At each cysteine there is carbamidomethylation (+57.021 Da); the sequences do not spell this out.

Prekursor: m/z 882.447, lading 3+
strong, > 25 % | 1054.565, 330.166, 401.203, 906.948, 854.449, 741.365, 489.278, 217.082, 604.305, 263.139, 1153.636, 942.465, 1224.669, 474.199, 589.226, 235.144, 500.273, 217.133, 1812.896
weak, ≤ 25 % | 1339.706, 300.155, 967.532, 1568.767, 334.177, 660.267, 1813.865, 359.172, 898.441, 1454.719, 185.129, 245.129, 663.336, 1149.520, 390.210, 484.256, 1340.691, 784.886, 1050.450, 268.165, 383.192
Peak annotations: 390.210 = y_3, 489.278 = y_4, 604.305 = y_5, 741.365 = y_6, 854.449 = y_7, 967.532 = y_8, 1054.565 = y_9, 1153.636 = y_10, 1224.669 = y_11, 1339.706 = y_12, 1454.719 = y_13, 1568.767 = y_14, 784.886 = y_14++, 1812.896 = y_16, 906.948 = y_16++, 942.465 = y_17++, 217.082 = b_2, 330.166 = b_3, 401.203 = b_4, 500.273 = b_5, 663.336 = b_6, 898.441 = y_16-NH3++, 383.192 = b_4-H2O, 185.129 = int. LA, 217.133 = int. PF-CO, 235.144 = int. VY-CO, 245.129 = int. PF, 263.139 = int. VY, 268.165 = int. VAP, 300.155 = int. DLA, 334.177 = int. AVY, 359.172 = int. PFN, 474.199 = int. PFND, 589.226 = int. PFNDD, 660.267 = int. PFNDDA
Proposed peptides:
1. TDLAVYVAPFNDDAVSILHDVNTR | 99%
Molecular formula: C117H181N31O39
Calculated mass: 2644.3133 Da
Backbone bonds with an ion: 19 of 23
Observed mass: 2644.319 Da
Stretches of unproven order: T1-D2, P9-F10, N22-R24

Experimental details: The study covers Caenorhabditis elegans and Homo sapiens. Digestion: trypsin. Setup: Q Exactive HF, HCD.